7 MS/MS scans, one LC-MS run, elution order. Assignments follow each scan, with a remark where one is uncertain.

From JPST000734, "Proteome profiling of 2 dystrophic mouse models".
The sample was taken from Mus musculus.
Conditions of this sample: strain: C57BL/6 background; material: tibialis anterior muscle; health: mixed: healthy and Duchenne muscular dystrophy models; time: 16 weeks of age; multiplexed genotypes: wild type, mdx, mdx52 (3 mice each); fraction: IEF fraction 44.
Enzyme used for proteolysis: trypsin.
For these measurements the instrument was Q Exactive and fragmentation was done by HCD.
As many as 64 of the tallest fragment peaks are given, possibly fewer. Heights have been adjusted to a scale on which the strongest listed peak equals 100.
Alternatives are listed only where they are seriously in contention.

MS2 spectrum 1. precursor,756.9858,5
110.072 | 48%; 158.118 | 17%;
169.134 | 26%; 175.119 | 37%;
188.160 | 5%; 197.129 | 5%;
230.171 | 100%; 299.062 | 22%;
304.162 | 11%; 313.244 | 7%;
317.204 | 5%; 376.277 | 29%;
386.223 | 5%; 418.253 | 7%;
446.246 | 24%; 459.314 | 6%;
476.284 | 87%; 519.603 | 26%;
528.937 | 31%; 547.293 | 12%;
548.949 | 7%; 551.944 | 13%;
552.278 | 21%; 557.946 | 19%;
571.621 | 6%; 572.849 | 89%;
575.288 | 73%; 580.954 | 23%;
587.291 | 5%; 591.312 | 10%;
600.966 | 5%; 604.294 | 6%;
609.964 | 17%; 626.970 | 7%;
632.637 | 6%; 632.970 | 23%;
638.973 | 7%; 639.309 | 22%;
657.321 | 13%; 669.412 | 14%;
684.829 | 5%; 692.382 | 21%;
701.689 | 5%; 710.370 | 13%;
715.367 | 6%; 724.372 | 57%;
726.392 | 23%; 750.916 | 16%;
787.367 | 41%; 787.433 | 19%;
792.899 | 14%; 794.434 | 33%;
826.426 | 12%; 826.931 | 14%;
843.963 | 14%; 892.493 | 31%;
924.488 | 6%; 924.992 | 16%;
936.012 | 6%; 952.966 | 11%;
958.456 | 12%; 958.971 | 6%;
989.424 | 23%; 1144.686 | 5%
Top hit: [+229.1629]-SEEPDSDTK[+229.1629]HSSSSPVSGTM[+15.9949]DK[+229.1629]PVDLSTR as its M+1 isotope (0.95)
Elemental formula: C148[13C]12H262N39[15N]3O60S | Theoretical neutral mass: 3778.8776 Da | Matched intensity: 67% | Measured neutral mass: 3779.893 Da (M+1 peak) | Stretches of unproven order: P4-D5, S6-D7, T8-K9, P15-V16, S17-D21, P23-V24, L26-T28
Marked peaks:
110.072 | 48% (imm(H)); 158.118 | 17% (unknown);
169.134 | 26% (int PV-CO); 175.119 | 37% (y1);
188.160 | 5% (unknown); 197.129 | 5% (int PV);
230.171 | 100% (whole tag); 299.062 | 22% (unknown);
304.162 | 11% (unknown); 313.244 | 7% (unknown);
317.204 | 5% (b1); 376.277 | 29% (unknown);
386.223 | 5% (unknown); 418.253 | 7% (a2);
446.246 | 24% (b2); 459.314 | 6% (int TK[+229.1629]);
476.284 | 87% (y4); 519.603 | 26% (unknown);
528.937 | 31% (b10^3+); 547.293 | 12% (a3);
548.949 | 7% (unknown); 551.944 | 13% (unknown);
552.278 | 21% (unknown); 557.946 | 19% (b11^3+);
571.621 | 6% (unknown); 572.849 | 89% (y8^2+);
575.288 | 73% (b3); 580.954 | 23% (unknown);
587.291 | 5% (unknown); 591.312 | 10% (y5);
600.966 | 5% (unknown); 604.294 | 6% (unknown);
609.964 | 17% (unknown); 626.970 | 7% (unknown);
632.637 | 6% (unknown); 632.970 | 23% (unknown);
638.973 | 7% (unknown); 639.309 | 22% (unknown);
657.321 | 13% (unknown); 669.412 | 14% (int DK[+229.1629]PV);
684.829 | 5% (unknown); 692.382 | 21% (unknown);
701.689 | 5% (unknown); 710.370 | 13% (unknown);
715.367 | 6% (b9-H2O^2+); 724.372 | 57% (b9^2+);
726.392 | 23% (unknown); 750.916 | 16% (unknown);
787.367 | 41% (b5); 787.433 | 19% (y7);
792.899 | 14% (b10^2+); 794.434 | 33% (y13-CH4SO^2+);
826.426 | 12% (y13^2+); 826.931 | 14% (y13^2+ isotope);
843.963 | 14% (unknown); 892.493 | 31% (y15-CH4SO^2+);
924.488 | 6% (y15^2+); 924.992 | 16% (y15^2+ isotope);
936.012 | 6% (unknown); 952.966 | 11% (unknown);
958.456 | 12% (b14-NH3^2+); 958.971 | 6% (unknown);
989.424 | 23% (b7); 1144.686 | 5% (y8)

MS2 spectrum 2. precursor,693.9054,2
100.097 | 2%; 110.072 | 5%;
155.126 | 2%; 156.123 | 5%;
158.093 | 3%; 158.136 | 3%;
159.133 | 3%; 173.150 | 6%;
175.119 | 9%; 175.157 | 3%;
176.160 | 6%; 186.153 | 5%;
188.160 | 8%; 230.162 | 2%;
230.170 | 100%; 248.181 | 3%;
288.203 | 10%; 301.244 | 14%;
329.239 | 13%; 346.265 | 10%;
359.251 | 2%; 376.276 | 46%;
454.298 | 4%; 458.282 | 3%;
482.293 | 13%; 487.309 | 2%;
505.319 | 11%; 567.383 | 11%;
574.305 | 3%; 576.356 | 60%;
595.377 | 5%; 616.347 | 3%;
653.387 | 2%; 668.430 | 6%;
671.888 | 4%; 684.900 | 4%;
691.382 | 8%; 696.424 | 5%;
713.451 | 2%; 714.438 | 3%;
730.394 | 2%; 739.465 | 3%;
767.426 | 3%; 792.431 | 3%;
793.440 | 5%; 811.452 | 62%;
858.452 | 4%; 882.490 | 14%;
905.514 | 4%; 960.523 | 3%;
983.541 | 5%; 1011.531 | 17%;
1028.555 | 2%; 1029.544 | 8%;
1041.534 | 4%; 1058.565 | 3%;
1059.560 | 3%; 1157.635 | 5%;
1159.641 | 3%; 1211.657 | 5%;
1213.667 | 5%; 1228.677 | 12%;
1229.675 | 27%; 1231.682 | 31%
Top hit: [+229.1629]-VH[+15.9949]LTDAEK[+229.1629] (0.90)
Elemental formula: C55[13C]8H105N13[15N]2O19 | Theoretical neutral mass: 1385.7920 Da | Matched intensity: 67% | Measured neutral mass: 1385.796 Da | Stretches of unproven order: none
Marked peaks:
100.097 | 2% (unknown); 110.072 | 5% (imm(H));
155.126 | 2% (unknown); 156.123 | 5% (unknown);
158.093 | 3% (unknown); 158.136 | 3% (unknown);
159.133 | 3% (unknown); 173.150 | 6% (unknown);
175.119 | 9% (unknown); 175.157 | 3% (unknown);
176.160 | 6% (unknown); 186.153 | 5% (unknown);
188.160 | 8% (unknown); 230.162 | 2% (unknown);
230.170 | 100% (whole tag); 248.181 | 3% (unknown);
288.203 | 10% (unknown); 301.244 | 14% (a1);
329.239 | 13% (b1); 346.265 | 10% (unknown);
359.251 | 2% (y1-NH3); 376.276 | 46% (y1);
454.298 | 4% (a2); 458.282 | 3% (unknown);
482.293 | 13% (b2); 487.309 | 2% (y2-H2O);
505.319 | 11% (y2); 567.383 | 11% (a3);
574.305 | 3% (unknown); 576.356 | 60% (y3);
595.377 | 5% (b3); 616.347 | 3% (unknown);
653.387 | 2% (unknown); 668.430 | 6% (a4);
671.888 | 4% (unknown); 684.900 | 4% (parent-H2O^2+);
691.382 | 8% (y4); 696.424 | 5% (b4);
713.451 | 2% (unknown); 714.438 | 3% (unknown);
730.394 | 2% (unknown); 739.465 | 3% (unknown);
767.426 | 3% (unknown); 792.431 | 3% (y5);
793.440 | 5% (b5-H2O); 811.452 | 62% (b5);
858.452 | 4% (unknown); 882.490 | 14% (b6);
905.514 | 4% (y6); 960.523 | 3% (unknown);
983.541 | 5% (a7); 1011.531 | 17% (b7);
1028.555 | 2% (unknown); 1029.544 | 8% (unknown);
1041.534 | 4% (y7-NH3); 1058.565 | 3% (y7);
1059.560 | 3% (y7 isotope); 1157.635 | 5% (unknown);
1159.641 | 3% (unknown); 1211.657 | 5% (unknown);
1213.667 | 5% (unknown); 1228.677 | 12% (unknown);
1229.675 | 27% (unknown); 1231.682 | 31% (unknown)

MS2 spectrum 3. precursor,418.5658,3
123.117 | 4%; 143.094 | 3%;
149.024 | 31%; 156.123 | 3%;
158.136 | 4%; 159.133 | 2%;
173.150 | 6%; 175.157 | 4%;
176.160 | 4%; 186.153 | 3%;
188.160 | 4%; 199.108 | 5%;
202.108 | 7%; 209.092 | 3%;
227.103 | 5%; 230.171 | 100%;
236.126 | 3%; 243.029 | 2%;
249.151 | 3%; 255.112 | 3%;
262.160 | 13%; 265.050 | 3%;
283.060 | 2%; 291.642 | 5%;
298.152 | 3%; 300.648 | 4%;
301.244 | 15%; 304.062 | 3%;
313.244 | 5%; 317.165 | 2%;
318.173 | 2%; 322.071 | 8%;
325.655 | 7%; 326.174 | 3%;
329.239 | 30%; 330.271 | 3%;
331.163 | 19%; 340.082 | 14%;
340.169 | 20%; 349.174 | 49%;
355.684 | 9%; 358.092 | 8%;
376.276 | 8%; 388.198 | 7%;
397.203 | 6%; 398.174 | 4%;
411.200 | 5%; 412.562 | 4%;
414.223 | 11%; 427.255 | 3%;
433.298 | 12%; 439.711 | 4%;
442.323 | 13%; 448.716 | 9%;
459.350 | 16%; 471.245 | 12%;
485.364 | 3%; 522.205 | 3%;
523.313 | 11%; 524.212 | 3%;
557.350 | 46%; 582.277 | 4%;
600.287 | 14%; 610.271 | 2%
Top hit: [+229.1629]-VLDPEGK[+229.1629] with a calcium ion in place of two protons (+37.947 Da) (unlocalised) (0.90)
Measured neutral mass: 1252.676 Da
Marked peaks:
123.117 | 4% (unknown); 143.094 | 3% (unknown);
149.024 | 31% (unknown); 156.123 | 3% (unknown);
158.136 | 4% (unknown); 159.133 | 2% (unknown);
173.150 | 6% (unknown); 175.157 | 4% (unknown);
176.160 | 4% (unknown); 186.153 | 3% (unknown);
188.160 | 4% (unknown); 199.108 | 5% (unknown);
202.108 | 7% (unknown); 209.092 | 3% (unknown);
227.103 | 5% (unknown); 230.171 | 100% (whole tag);
236.126 | 3% (unknown); 243.029 | 2% (unknown);
249.151 | 3% (unknown); 255.112 | 3% (unknown);
262.160 | 13% (unknown); 265.050 | 3% (unknown);
283.060 | 2% (unknown); 291.642 | 5% (y3-H2O^2+);
298.152 | 3% (unknown); 300.648 | 4% (y3^2+);
301.244 | 15% (a1); 304.062 | 3% (int PE[+37.9469]G-H2O);
313.244 | 5% (unknown); 317.165 | 2% (unknown);
318.173 | 2% (unknown); 322.071 | 8% (int PE[+37.9469]G);
325.655 | 7% (unknown); 326.174 | 3% (int LDP);
329.239 | 30% (b1); 330.271 | 3% (unknown);
331.163 | 19% (unknown); 340.082 | 14% (unknown);
340.169 | 20% (y4-H2O^2+); 349.174 | 49% (y4^2+);
355.684 | 9% (unknown); 358.092 | 8% (unknown);
376.276 | 8% (y1); 388.198 | 7% (unknown);
397.203 | 6% (unknown); 398.174 | 4% (y5-NH3^2+);
411.200 | 5% (unknown); 412.562 | 4% (parent-H2O^3+);
414.223 | 11% (unknown); 427.255 | 3% (unknown);
433.298 | 12% (y2); 439.711 | 4% (unknown);
442.323 | 13% (b2); 448.716 | 9% (unknown);
459.350 | 16% (unknown); 471.245 | 12% (unknown);
485.364 | 3% (unknown); 522.205 | 3% (unknown);
523.313 | 11% (unknown); 524.212 | 3% (unknown);
557.350 | 46% (b3); 582.277 | 4% (y3-H2O);
600.287 | 14% (y3); 610.271 | 2% (unknown)

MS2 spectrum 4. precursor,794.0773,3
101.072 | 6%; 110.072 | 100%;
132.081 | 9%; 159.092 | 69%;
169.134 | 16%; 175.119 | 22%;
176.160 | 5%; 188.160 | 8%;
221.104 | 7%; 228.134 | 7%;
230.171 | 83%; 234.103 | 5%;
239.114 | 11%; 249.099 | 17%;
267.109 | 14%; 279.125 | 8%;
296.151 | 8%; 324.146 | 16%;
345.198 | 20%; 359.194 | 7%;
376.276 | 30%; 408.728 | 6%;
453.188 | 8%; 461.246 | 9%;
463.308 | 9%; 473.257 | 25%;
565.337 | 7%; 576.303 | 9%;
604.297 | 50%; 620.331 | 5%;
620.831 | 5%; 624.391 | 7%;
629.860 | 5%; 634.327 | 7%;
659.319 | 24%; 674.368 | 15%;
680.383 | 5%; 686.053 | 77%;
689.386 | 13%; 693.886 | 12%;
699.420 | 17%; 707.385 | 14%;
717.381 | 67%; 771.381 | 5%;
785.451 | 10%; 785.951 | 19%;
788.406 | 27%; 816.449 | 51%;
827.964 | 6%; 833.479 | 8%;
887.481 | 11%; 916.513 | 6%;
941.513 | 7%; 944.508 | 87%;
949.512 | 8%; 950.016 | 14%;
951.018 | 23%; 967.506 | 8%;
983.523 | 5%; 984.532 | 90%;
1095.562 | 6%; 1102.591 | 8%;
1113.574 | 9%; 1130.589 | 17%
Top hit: [+229.1629]-DQMLVQWHEPVND[-18.0106]GGSK[+229.1629] (0.85)
Elemental formula: C99[13C]8H164N26[15N]2O31S | Theoretical neutral mass: 2379.2047 Da | Matched intensity: 70% | Measured neutral mass: 2379.210 Da | Stretches of unproven order: D13-G15
Marked peaks:
101.072 | 6% (imm(Q)); 110.072 | 100% (imm(H));
132.081 | 9% (unknown); 159.092 | 69% (imm(W));
169.134 | 16% (unknown); 175.119 | 22% (unknown);
176.160 | 5% (unknown); 188.160 | 8% (unknown);
221.104 | 7% (unknown); 228.134 | 7% (int VQ);
230.171 | 83% (whole tag); 234.103 | 5% (unknown);
239.114 | 11% (int HE-CO); 249.099 | 17% (int HE-H2O);
267.109 | 14% (int HE); 279.125 | 8% (unknown);
296.151 | 8% (int WH-CO); 324.146 | 16% (int WH);
345.198 | 20% (b1); 359.194 | 7% (unknown);
376.276 | 30% (y1); 408.728 | 6% (unknown);
453.188 | 8% (int WHE); 461.246 | 9% (unknown);
463.308 | 9% (y2); 473.257 | 25% (b2);
565.337 | 7% (unknown); 576.303 | 9% (a3);
604.297 | 50% (b3); 620.331 | 5% (unknown);
620.831 | 5% (unknown); 624.391 | 7% (unknown);
629.860 | 5% (unknown); 634.327 | 7% (b8^2+);
659.319 | 24% (unknown); 674.368 | 15% (y5);
680.383 | 5% (unknown); 686.053 | 77% (unknown);
689.386 | 13% (a4); 693.886 | 12% (unknown);
699.420 | 17% (unknown); 707.385 | 14% (unknown);
717.381 | 67% (b4); 771.381 | 5% (y6-NH3);
785.451 | 10% (unknown); 785.951 | 19% (unknown);
788.406 | 27% (y6); 816.449 | 51% (b5);
827.964 | 6% (unknown); 833.479 | 8% (unknown);
887.481 | 11% (y7); 916.513 | 6% (a6);
941.513 | 7% (unknown); 944.508 | 87% (b6);
949.512 | 8% (unknown); 950.016 | 14% (unknown);
951.018 | 23% (unknown); 967.506 | 8% (y8-NH3);
983.523 | 5% (unknown); 984.532 | 90% (y8);
1095.562 | 6% (y9-H2O); 1102.591 | 8% (a7);
1113.574 | 9% (y9); 1130.589 | 17% (b7)

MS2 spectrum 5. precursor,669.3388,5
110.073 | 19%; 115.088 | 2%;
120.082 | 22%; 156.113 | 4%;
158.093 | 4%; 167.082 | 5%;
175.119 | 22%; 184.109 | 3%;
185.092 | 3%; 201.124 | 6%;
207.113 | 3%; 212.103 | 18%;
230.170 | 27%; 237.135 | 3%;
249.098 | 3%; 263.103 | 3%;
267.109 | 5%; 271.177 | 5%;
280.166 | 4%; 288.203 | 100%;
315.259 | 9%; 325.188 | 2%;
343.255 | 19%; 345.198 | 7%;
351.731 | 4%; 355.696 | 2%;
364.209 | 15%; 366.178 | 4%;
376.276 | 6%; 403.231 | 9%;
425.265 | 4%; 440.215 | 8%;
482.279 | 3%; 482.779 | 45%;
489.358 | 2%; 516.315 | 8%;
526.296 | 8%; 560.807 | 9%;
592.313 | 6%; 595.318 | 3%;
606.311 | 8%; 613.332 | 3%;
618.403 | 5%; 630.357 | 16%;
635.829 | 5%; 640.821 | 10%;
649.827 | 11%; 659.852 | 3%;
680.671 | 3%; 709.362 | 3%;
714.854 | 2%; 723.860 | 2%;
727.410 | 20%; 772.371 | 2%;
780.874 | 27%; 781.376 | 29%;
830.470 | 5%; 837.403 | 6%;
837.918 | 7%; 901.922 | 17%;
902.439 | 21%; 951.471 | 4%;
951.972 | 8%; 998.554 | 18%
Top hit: [+229.1629]-DK[+229.1629]FDSC[+57.0215]SFDLEVHESTGTTPNIDIR as its M+1 isotope (0.90)
Elemental formula: C138[13C]8H227N35[15N]2O50S | Theoretical neutral mass: 3340.6287 Da | Matched intensity: 73% | Measured neutral mass: 3341.658 Da (M+1 peak) | Stretches of unproven order: F8-D9, L10-V12, H13-T19
Marked peaks:
110.073 | 19% (imm(H)); 115.088 | 2% (unknown);
120.082 | 22% (imm(F)); 156.113 | 4% (unknown);
158.093 | 4% (y1-NH3); 167.082 | 5% (unknown);
175.119 | 22% (y1); 184.109 | 3% (int PN-CO);
185.092 | 3% (unknown); 201.124 | 6% (unknown);
207.113 | 3% (unknown); 212.103 | 18% (int PN);
230.170 | 27% (whole tag); 237.135 | 3% (int VH);
249.098 | 3% (int HE-H2O); 263.103 | 3% (int FD);
267.109 | 5% (int HE); 271.177 | 5% (y2-NH3);
280.166 | 4% (unknown); 288.203 | 100% (y2);
315.259 | 9% (unknown); 325.188 | 2% (int PNI);
343.255 | 19% (unknown); 345.198 | 7% (b1);
351.731 | 4% (b2^2+); 355.696 | 2% (y6-NH3^2+);
364.209 | 15% (y6^2+); 366.178 | 4% (int EVH);
376.276 | 6% (unknown); 403.231 | 9% (y3);
425.265 | 4% (b3^2+); 440.215 | 8% (int PNID);
482.279 | 3% (unknown); 482.779 | 45% (b4^2+);
489.358 | 2% (unknown); 516.315 | 8% (y4);
526.296 | 8% (b5^2+); 560.807 | 9% (unknown);
592.313 | 6% (unknown); 595.318 | 3% (unknown);
606.311 | 8% (b6^2+); 613.332 | 3% (y5-NH3);
618.403 | 5% (unknown); 630.357 | 16% (y5);
635.829 | 5% (unknown); 640.821 | 10% (b7-H2O^2+);
649.827 | 11% (b7^2+); 659.852 | 3% (unknown);
680.671 | 3% (unknown); 709.362 | 3% (unknown);
714.854 | 2% (b8-NH3^2+); 723.860 | 2% (unknown);
727.410 | 20% (y6); 772.371 | 2% (unknown);
780.874 | 27% (b9^2+); 781.376 | 29% (b9^2+ isotope);
830.470 | 5% (unknown); 837.403 | 6% (unknown);
837.918 | 7% (unknown); 901.922 | 17% (unknown);
902.439 | 21% (unknown); 951.471 | 4% (b12^2+);
951.972 | 8% (b12^2+ isotope); 998.554 | 18% (unknown)

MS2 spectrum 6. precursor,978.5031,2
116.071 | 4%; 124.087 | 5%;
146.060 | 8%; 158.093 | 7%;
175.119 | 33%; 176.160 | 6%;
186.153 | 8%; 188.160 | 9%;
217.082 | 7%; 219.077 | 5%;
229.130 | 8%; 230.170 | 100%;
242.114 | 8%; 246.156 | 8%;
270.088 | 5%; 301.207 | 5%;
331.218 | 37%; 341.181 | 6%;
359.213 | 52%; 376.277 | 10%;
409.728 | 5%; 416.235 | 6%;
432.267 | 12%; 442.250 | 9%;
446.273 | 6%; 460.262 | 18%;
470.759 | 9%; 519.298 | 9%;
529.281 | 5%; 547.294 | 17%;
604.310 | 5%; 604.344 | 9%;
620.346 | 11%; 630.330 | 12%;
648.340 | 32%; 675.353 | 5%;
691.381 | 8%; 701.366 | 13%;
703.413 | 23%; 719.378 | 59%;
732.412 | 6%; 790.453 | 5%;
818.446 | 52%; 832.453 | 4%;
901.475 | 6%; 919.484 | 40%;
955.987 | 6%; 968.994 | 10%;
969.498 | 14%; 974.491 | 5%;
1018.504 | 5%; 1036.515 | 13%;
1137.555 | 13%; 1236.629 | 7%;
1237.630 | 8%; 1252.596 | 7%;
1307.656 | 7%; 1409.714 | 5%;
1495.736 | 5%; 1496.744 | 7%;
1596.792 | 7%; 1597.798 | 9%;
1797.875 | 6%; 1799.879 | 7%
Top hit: [+229.1629]-ETAAAPGPGWAAEGERR as its M+1 isotope (0.50) or [+229.1629]-ARSYIETETESRER (0.15)
The fragments do not clearly separate these candidates.
Measured neutral mass: 1954.992 Da (M+1 peak)
Marked peaks (best match):
116.071 | 4% (unknown); 124.087 | 5% (unknown);
146.060 | 8% (unknown); 158.093 | 7% (y1-NH3);
175.119 | 33% (y1); 176.160 | 6% (unknown);
186.153 | 8% (unknown); 188.160 | 9% (unknown);
217.082 | 7% (unknown); 219.077 | 5% (unknown);
229.130 | 8% (unknown); 230.170 | 100% (whole tag);
242.114 | 8% (unknown); 246.156 | 8% (unknown);
270.088 | 5% (unknown); 301.207 | 5% (unknown);
331.218 | 37% (y2); 341.181 | 6% (unknown);
359.213 | 52% (b1); 376.277 | 10% (unknown);
409.728 | 5% (unknown); 416.235 | 6% (unknown);
432.267 | 12% (a2); 442.250 | 9% (b2-H2O);
446.273 | 6% (unknown); 460.262 | 18% (b2);
470.759 | 9% (unknown); 519.298 | 9% (unknown);
529.281 | 5% (unknown); 547.294 | 17% (unknown);
604.310 | 5% (unknown); 604.344 | 9% (unknown);
620.346 | 11% (unknown); 630.330 | 12% (unknown);
648.340 | 32% (unknown); 675.353 | 5% (unknown);
691.381 | 8% (unknown); 701.366 | 13% (unknown);
703.413 | 23% (unknown); 719.378 | 59% (unknown);
732.412 | 6% (unknown); 790.453 | 5% (unknown);
818.446 | 52% (unknown); 832.453 | 4% (unknown);
901.475 | 6% (unknown); 919.484 | 40% (unknown);
955.987 | 6% (unknown); 968.994 | 10% (parent-H2O^2+);
969.498 | 14% (parent-NH3^2+); 974.491 | 5% (y8);
1018.504 | 5% (unknown); 1036.515 | 13% (unknown);
1137.555 | 13% (unknown); 1236.629 | 7% (unknown);
1237.630 | 8% (unknown); 1252.596 | 7% (unknown);
1307.656 | 7% (unknown); 1409.714 | 5% (unknown);
1495.736 | 5% (b14); 1496.744 | 7% (b14 isotope);
1596.792 | 7% (y16); 1597.798 | 9% (y16 isotope);
1797.875 | 6% (unknown); 1799.879 | 7% (unknown)

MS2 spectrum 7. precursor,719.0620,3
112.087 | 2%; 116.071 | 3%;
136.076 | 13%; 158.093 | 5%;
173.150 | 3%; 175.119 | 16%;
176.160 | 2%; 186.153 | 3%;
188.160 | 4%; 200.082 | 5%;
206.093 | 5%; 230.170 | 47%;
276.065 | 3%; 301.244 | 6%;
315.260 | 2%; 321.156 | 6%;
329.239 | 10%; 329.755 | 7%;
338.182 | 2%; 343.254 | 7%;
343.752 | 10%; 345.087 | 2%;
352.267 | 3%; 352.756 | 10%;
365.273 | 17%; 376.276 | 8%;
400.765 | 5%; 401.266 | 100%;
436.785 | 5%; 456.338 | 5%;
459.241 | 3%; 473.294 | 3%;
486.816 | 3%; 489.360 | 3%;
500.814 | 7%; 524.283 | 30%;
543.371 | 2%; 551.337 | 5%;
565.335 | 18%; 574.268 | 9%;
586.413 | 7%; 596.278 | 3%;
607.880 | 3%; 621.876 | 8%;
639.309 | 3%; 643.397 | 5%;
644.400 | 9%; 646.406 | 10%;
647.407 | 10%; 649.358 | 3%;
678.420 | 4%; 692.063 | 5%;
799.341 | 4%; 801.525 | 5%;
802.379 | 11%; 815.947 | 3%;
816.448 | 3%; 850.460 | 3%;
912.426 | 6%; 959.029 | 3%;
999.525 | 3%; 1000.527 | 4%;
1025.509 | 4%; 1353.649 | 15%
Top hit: [+229.1629]-VK[+229.1629]N[+0.9840]AQEILC[+57.0215]DSVYR as its M+1 isotope (0.90)
Elemental formula: C88[13C]8H158N22[15N]2O29S | Theoretical neutral mass: 2153.1556 Da | Matched intensity: 64% | Measured neutral mass: 2154.164 Da (M+1 peak) | Stretches of unproven order: S11-V12
Marked peaks:
112.087 | 2% (imm(R-NH3)); 116.071 | 3% (unknown);
136.076 | 13% (imm(Y)); 158.093 | 5% (y1-NH3);
173.150 | 3% (unknown); 175.119 | 16% (y1);
176.160 | 2% (unknown); 186.153 | 3% (unknown);
188.160 | 4% (unknown); 200.082 | 5% (unknown);
206.093 | 5% (unknown); 230.170 | 47% (whole tag);
276.065 | 3% (int C[+57.0215]D); 301.244 | 6% (a1);
315.260 | 2% (unknown); 321.156 | 6% (y2-NH3);
329.239 | 10% (b1); 329.755 | 7% (unknown);
338.182 | 2% (y2); 343.254 | 7% (unknown);
343.752 | 10% (b2^2+); 345.087 | 2% (unknown);
352.267 | 3% (unknown); 352.756 | 10% (unknown);
365.273 | 17% (unknown); 376.276 | 8% (unknown);
400.765 | 5% (unknown); 401.266 | 100% (b3^2+);
436.785 | 5% (b4^2+); 456.338 | 5% (unknown);
459.241 | 3% (unknown); 473.294 | 3% (int K[+229.1629]N[+0.9840]);
486.816 | 3% (unknown); 489.360 | 3% (unknown);
500.814 | 7% (b5^2+); 524.283 | 30% (y4);
543.371 | 2% (unknown); 551.337 | 5% (unknown);
565.335 | 18% (b6^2+); 574.268 | 9% (unknown);
586.413 | 7% (unknown); 596.278 | 3% (unknown);
607.880 | 3% (unknown); 621.876 | 8% (b7^2+);
639.309 | 3% (y5); 643.397 | 5% (unknown);
644.400 | 9% (unknown); 646.406 | 10% (unknown);
647.407 | 10% (unknown); 649.358 | 3% (unknown);
678.420 | 4% (b8^2+); 692.063 | 5% (unknown);
799.341 | 4% (y6); 801.525 | 5% (b3);
802.379 | 11% (unknown); 815.947 | 3% (b10^2+);
816.448 | 3% (b10^2+ isotope); 850.460 | 3% (b11-H2O^2+);
912.426 | 6% (y7); 959.029 | 3% (unknown);
999.525 | 3% (unknown); 1000.527 | 4% (unknown);
1025.509 | 4% (y8); 1353.649 | 15% (y11)